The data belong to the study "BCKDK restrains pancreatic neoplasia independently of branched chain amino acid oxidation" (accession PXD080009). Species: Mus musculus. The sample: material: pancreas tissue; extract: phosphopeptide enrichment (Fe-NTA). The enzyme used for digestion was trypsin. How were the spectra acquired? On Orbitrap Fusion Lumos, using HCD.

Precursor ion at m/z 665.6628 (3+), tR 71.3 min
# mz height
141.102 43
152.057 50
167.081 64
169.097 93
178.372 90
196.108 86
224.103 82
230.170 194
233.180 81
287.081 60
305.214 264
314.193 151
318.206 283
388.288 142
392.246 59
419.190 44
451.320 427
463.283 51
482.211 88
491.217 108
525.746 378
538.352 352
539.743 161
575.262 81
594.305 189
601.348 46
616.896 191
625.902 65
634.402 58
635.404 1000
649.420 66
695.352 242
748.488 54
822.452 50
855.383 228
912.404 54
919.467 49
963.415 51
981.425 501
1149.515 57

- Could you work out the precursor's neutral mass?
  1993.967 Da = 3 × (m/z − 1.00728).

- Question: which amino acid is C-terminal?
  Lysine, K.

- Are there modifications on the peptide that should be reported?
  Reportable modification: yes; a TMTpro tag on the N-terminus, carbamidomethylation on C5, phosphorylation on S7 and a TMTpro tag on K13.

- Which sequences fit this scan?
  [TMTpro]-SSDTC[Carbamidomethyl]GS[Phospho]PALPSK[TMTpro]
Chance of being right: 99%

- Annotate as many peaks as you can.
    141.10 internal PA-CO
  169.10 internal PA
  305.21 whole tag
  318.21 y3 2+
  392.25 b1
  451.32 y1
  538.35 y2
  594.31 b3
  635.40 y3
  695.35 b4
  748.49 y4
  855.38 b5
  912.40 b6
  981.43 b7-H3PO4
  1149.52 b9-H3PO4

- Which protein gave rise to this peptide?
  Amyloid beta A4 precursor protein-binding family B member 1-interacting protein (Apbb1ip, Q8R5A3), residues 531 to 543.

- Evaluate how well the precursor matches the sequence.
  The m/z calculates to 665.6632, so the error is -0.6 ppm.